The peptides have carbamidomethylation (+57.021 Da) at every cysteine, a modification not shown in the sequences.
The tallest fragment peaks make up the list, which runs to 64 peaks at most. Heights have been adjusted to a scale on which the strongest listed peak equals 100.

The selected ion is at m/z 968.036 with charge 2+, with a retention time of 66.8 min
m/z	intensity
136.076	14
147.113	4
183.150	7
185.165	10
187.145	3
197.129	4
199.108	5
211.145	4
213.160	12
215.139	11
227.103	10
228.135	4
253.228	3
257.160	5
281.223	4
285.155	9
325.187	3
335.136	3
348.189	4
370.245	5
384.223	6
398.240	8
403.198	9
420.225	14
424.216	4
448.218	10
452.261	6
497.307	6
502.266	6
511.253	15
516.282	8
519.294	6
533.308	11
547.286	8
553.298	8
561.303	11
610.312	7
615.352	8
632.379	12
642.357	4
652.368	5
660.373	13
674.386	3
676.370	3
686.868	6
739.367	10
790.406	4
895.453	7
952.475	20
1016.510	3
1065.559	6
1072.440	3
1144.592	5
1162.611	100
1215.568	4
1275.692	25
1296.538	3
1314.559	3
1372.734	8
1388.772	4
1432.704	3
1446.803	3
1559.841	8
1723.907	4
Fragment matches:
136.076,Imm-Y
147.113,y1
183.150,int LP-CO
185.165,a2
211.145,int LP
213.160,b2
228.135,int GGL
285.155,int GGGL
325.187,int PLGG
335.136,int YGGG
424.216,y4
511.253,y5
519.294,a6
547.286,b6
553.298,int PLGGVE
610.312,y6
632.379,a7
642.357,b7-H2O
660.373,b7
739.367,y7
895.453,y9
952.475,y10
1065.559,y11
1144.592,y12-H2O
1162.611,y12
1275.692,y13
1388.772,y14
1559.841,y17
Assignment: VLYGGGLLPLGGVEVSGGYK
Est. probability: 99%
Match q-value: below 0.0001; Precursor neutral mass: 1934.057 Da; Order taken from the database: V1-L2, G12-V13, G17-Y19
Looks chimeric with: ELSDFENHLDNPEFDFYNTNLSNK (3+), giving y3 348.189, y7 790.406, y10 1215.568, b11 1314.559

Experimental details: Enzymatic digestion was performed using trypsin. Fragmentation was carried out by HCD.